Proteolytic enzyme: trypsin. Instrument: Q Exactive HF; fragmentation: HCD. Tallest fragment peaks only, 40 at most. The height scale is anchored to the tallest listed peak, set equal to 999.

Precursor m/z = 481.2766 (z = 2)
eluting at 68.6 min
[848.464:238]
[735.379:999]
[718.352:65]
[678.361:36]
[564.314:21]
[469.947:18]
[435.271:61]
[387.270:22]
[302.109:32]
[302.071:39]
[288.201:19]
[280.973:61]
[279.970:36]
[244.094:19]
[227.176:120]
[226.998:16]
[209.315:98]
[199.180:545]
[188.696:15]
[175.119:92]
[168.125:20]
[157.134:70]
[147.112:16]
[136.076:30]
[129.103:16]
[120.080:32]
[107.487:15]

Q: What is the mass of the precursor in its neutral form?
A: It is 960.539 Da, since (m/z − 1.00728) × 2 gives that value.

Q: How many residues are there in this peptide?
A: It has 8 residues.

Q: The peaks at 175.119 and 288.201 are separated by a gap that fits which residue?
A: The gap comes to 113.082. The residue that fits is leucine or isoleucine (L/I), residue mass 113.084.

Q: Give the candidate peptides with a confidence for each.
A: IIGNEFIR
Confidence: very strong

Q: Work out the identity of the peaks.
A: F immonium 120.08, y1 175.12, a2 199.18, b2 227.18, NE internal 244.09, y2 288.20, y3 435.27, y4 564.31, y5 678.36, y6-NH3 718.35, y6 735.38, y7 848.46

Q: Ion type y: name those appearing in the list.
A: y1, y2, y3, y4, y5, y6 and y7.